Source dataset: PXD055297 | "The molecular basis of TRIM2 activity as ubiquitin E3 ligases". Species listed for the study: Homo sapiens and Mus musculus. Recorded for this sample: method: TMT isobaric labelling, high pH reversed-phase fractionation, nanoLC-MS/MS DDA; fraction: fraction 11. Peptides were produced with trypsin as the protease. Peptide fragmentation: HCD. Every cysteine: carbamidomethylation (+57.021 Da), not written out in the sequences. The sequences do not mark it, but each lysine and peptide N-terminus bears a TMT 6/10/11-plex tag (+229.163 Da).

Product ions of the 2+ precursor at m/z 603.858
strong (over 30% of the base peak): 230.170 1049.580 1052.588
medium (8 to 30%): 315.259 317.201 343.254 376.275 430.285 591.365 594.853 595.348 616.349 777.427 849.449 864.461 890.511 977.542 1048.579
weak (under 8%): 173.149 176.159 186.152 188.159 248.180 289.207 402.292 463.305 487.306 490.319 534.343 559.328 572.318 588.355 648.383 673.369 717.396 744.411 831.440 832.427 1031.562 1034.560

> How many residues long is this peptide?
It contains 7 residues.

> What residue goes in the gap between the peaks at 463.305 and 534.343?
A gap of 71.038 fits alanine (A), residue mass 71.037.

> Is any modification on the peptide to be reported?
No, nothing to report.

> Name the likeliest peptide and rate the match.
LSENASK (prob. 0.99)

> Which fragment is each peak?
m/z 230.170: cleaved tag
m/z 376.275: y1
m/z 777.427: y5
m/z 430.285: b2
m/z 864.461: y6
m/z 343.254: b1
m/z 595.348: p-NH3++
m/z 315.259: a1
m/z 594.853: p-H2O++
m/z 559.328: b3
m/z 463.305: y2
m/z 673.369: b4
m/z 831.440: b6
m/z 648.383: y4
m/z 402.292: a2
m/z 744.411: b5
m/z 534.343: y3

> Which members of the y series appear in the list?
y1, y2, y3, y4, y5 and y6.

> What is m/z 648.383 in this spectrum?
The m/z 648.383 peak is y4, meaning the last 4 residues (NASK), charge 1+.